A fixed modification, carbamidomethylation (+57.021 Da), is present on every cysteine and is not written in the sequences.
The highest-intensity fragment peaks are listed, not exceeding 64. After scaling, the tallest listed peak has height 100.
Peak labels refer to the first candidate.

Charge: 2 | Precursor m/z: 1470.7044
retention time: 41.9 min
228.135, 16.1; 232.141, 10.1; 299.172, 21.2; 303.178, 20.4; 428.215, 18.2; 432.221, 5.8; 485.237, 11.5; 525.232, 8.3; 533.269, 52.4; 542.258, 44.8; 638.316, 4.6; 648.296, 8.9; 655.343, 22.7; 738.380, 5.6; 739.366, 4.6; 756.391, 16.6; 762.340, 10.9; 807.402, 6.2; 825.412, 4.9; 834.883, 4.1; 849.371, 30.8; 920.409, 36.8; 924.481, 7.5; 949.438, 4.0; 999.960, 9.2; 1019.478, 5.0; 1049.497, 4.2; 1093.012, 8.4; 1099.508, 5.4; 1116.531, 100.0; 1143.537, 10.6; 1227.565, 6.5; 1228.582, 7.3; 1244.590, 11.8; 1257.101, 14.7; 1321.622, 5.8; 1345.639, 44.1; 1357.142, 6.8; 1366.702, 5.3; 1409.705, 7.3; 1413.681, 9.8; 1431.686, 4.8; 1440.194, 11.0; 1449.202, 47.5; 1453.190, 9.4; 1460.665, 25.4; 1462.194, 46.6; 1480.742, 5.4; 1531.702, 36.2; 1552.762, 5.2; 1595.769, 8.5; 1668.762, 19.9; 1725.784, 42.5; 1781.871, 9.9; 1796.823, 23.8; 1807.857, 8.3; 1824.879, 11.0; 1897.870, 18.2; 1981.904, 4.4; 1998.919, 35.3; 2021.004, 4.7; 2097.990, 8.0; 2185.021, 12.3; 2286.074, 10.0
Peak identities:
| m/z | ion |
|---|---|
| 232.141 | y2 +GR |
| 303.178 | y3 +A |
| 432.221 | y4 +E |
| 533.269 | y5 +T |
| 648.296 | y6 +D |
| 762.340 | y7 +N |
| 849.371 | y8 +S |
| 920.409 | y9 +A |
| 1019.478 | y10 +V |
| 1116.531 | y11 +P |
| 1244.590 | y12 +Q |
| 1345.639 | y13 +T |
| 1460.665 | y14 +D |
| 1531.702 | y15 +A |
| 1668.762 | y16 +H |
| 834.883 | y16^2+ |
| 1725.784 | y17 +G |
| 1796.823 | y18 +A |
| 1897.870 | y19 +T |
| 949.438 | y19^2+ |
| 1998.919 | y20 +T |
| 999.960 | y20^2+ |
| 2097.990 | y21 +V |
| 1049.497 | y21^2+ |
| 2185.021 | y22 +S |
| 1093.012 | y22^2+ |
| 2286.074 | y23 +T |
| 1143.537 | y23^2+ |
| 1228.582 | y25^2+ +GL |
| 1257.101 | y26^2+ +G |
| 1321.622 | y27^2+ +E |
| 1357.142 | y28^2+ +A |
| 1413.681 | y29^2+ +L |
| 228.135 | b2 +(+43.01)-AL |
| 299.172 | b3 +A |
| 428.215 | b4 +E |
| 485.237 | b5 +G |
| 542.258 | b6 +G |
| 655.343 | b7 +L |
| 756.391 | b8 +T |
| 1409.705 | b15 |
| 1480.742 | b16 +A |
| 1595.769 | b17 +D |
| 1824.879 | b19 +TQ |
| 2021.004 | b21 +PV |
| 1099.508 | y11-NH3 |
| 1227.565 | y12-NH3 |
| 1981.904 | y20-NH3 |
| 738.380 | b8-H2O |
| 825.412 | b9-H2O |
| 924.481 | b10-H2O |
| 1807.857 | b19-NH3 |
| 1462.194 | precursor-NH3^2+ |
Ranking:
#1 (+43.01)-ALAEGGLTSVTTAGHADTQPVASNDTEAGR: 70%
Observed mass: 2939.394 Da

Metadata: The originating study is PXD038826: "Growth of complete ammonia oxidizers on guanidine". Organism of origin: Candidatus Nitrospira inopinata. Peptides were generated by digestion with trypsin. Setup: Q Exactive HF, HCD.